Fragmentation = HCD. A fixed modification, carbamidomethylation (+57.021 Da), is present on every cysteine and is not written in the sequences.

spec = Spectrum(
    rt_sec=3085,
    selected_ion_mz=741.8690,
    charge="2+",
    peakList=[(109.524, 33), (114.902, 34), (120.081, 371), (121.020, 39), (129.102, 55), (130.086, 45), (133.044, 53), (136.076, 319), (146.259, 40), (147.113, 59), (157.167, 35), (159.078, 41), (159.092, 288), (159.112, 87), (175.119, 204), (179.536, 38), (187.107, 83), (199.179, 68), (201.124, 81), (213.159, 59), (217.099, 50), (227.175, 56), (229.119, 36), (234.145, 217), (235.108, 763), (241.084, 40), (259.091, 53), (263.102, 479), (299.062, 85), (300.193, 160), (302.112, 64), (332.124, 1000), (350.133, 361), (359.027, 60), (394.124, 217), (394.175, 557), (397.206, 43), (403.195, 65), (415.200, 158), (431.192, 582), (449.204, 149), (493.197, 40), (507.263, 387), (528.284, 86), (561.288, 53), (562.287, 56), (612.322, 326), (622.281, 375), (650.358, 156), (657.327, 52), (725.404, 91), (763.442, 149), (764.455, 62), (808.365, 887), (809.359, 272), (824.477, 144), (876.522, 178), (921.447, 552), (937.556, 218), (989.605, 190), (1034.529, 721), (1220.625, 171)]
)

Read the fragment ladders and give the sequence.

The precursor has m/z 741.8690 and charge 2+, which gives a neutral mass of 1481.723 Da.

We read the y series from the C-terminus, starting from water plus a proton (19.018):
y1 147.113: +128.095 = K
y2 234.145: +87.032 = S
y3 394.175: +160.030 = C(+57.02)
y4 507.263: +113.088 = L/I
y5 622.281: +115.018 = D
y6 808.365: +186.084 = W
y7 921.447: +113.082 = L/I
y8 1034.529: +113.082 = L/I
y 1220.625: +186.096 = a gap that could be W, or S + V
Taking the last y ion from MH+ leaves 262.11 = a gap that could be D + F

Stepping through the b ions from the N-terminus, beginning from a proton (1.007):
b2 263.102: +262.095 = a gap that could be D + F, or M + M
b3 350.133: +87.031 = S
b4 449.204: +99.071 = V
b5 562.287: +113.083 = L/I

Result: [gap 262.095]SVLLWDLCSK, incomplete where a mass is shown. Read L as L or I.

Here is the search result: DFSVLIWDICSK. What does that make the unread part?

262.095 = DF (calculated 262.095)
The whole peptide comes to 1481.722 Da, against 1481.723 measured.

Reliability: very high
Fragment assignments:
m/z 332.124: b3-18
m/z 808.365: y6
m/z 235.108: a2
m/z 1034.529: y8
m/z 431.192: b4-18
m/z 394.175: y3
m/z 921.447: y7
m/z 263.102: b2
m/z 507.263: y4
m/z 622.281: y5
m/z 120.081: F immonium
m/z 350.133: b3
m/z 159.092: W immonium
m/z 234.145: y2
m/z 1220.625: y10
m/z 300.193: internal SVL
m/z 415.200: internal IWD
m/z 449.204: b4
m/z 159.112: internal SV-28
m/z 528.284: internal LIWD
m/z 187.107: internal SV
m/z 201.124: internal DI-28
m/z 199.179: internal LI-28
m/z 302.112: internal WD
m/z 213.159: internal VL
m/z 147.113: y1
m/z 562.287: b5
m/z 227.175: internal LI
m/z 129.102: y1-18
m/z 133.044: C(cam) immonium
m/z 130.086: y1-17
m/z 229.119: internal DI